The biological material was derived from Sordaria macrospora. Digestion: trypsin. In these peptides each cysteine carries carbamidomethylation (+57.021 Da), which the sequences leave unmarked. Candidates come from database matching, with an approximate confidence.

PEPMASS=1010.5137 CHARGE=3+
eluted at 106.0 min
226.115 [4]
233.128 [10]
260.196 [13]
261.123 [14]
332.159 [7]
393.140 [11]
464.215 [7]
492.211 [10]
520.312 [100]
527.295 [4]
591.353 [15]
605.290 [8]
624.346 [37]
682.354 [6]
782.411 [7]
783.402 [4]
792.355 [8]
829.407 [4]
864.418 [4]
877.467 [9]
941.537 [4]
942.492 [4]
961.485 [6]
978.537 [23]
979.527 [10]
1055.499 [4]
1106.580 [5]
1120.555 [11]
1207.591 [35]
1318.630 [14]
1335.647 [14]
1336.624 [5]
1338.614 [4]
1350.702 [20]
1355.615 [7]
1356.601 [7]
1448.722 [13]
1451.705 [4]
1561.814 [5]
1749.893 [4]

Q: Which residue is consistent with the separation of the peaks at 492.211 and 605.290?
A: The separation is 113.079, consistent with leucine or isoleucine (L/I) at residue mass 113.084.

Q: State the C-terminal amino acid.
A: K, lysine.

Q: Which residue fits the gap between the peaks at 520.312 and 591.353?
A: Subtraction gives 71.041, which matches the residue mass of alanine (A) (71.037).

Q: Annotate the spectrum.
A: 233.128 int. PY-CO | 260.196 y2 | 261.123 int. PY | 332.159 int. APY | 393.140 b3 | 464.215 a4 | 492.211 b4 | 520.312 y4 | 591.353 y5 | 605.290 b5 | 792.355 b7-NH3 | 877.467 y8 | 1055.499 b9 | 1120.555 y10 | 1207.591 y11 | 1318.630 y12-NH3 | 1335.647 y12 | 1338.614 b12-NH3 | 1355.615 b12 | 1448.722 y13 | 1561.814 y14

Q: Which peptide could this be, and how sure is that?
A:
- YDNVLGFFVGNEIIIQSDQSQAAPYIK	high

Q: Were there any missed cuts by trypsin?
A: No, none.

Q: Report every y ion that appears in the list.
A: y2, y4, y5, y8, y10, y11, y12, y13 and y14.